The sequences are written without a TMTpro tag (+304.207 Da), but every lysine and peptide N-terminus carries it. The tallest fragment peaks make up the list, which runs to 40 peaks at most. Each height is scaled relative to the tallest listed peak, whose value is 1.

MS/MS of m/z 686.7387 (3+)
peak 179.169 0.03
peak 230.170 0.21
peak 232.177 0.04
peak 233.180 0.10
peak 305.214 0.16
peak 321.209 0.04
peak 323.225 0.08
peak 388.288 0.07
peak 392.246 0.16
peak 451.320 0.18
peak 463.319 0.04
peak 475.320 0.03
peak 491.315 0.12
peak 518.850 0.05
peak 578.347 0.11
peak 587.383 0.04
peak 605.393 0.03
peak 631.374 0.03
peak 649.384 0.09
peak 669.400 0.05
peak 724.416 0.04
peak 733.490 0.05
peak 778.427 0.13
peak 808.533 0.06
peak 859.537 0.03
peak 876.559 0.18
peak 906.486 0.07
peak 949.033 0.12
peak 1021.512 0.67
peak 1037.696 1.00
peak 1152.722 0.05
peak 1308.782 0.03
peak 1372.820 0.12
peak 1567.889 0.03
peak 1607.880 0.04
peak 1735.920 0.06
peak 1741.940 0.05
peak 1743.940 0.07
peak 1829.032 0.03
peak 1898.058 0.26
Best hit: SVSAEQDPGKK, 99%
Monoisotopic mass: 2057.1939 Da
Precursor mass error: +0.2 ppm
Bonds covered: 8 of 10
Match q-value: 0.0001
Protein match: Aprataxin and PNK-like factor (Aplf, Q9D842)
Residues: 245-255
Taxon: Mus musculus
Order taken from the database: P8-K10
Fragment ions:
peak 179.169 0.03 none
peak 230.170 0.21 none
peak 232.177 0.04 none
peak 233.180 0.10 none
peak 305.214 0.16 intact tag
peak 321.209 0.04 none
peak 323.225 0.08 none
peak 388.288 0.07 none
peak 392.246 0.16 b(1)+
peak 451.320 0.18 y(1)+
peak 463.319 0.04 a(2)+
peak 475.320 0.03 none
peak 491.315 0.12 b(2)+
peak 518.850 0.05 none
peak 578.347 0.11 b(3)+
peak 587.383 0.04 PGK internal
peak 605.393 0.03 none
peak 631.374 0.03 b(4)-H2O+
peak 649.384 0.09 b(4)+
peak 669.400 0.05 none
peak 724.416 0.04 none
peak 733.490 0.05 none
peak 778.427 0.13 b(5)+
peak 808.533 0.06 none
peak 859.537 0.03 none
peak 876.559 0.18 none
peak 906.486 0.07 b(6)+
peak 949.033 0.12 none
peak 1021.512 0.67 b(7)+
peak 1037.696 1.00 y(4)+
peak 1152.722 0.05 y(5)+
peak 1308.782 0.03 none
peak 1372.820 0.12 none
peak 1567.889 0.03 y(9)+
peak 1607.880 0.04 b(10)+
peak 1735.920 0.06 none
peak 1741.940 0.05 none
peak 1743.940 0.07 none
peak 1829.032 0.03 none
peak 1898.058 0.26 none

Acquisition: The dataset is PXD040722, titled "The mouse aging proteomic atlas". Sample origin: Mus musculus. Sample conditions: strain: C57BL/6J; genotype: wild type; mixed in run: ages 6, 15, 24 and 30 months. The protein sample was treated with trypsin for digestion. Acquired on Orbitrap Fusion Lumos.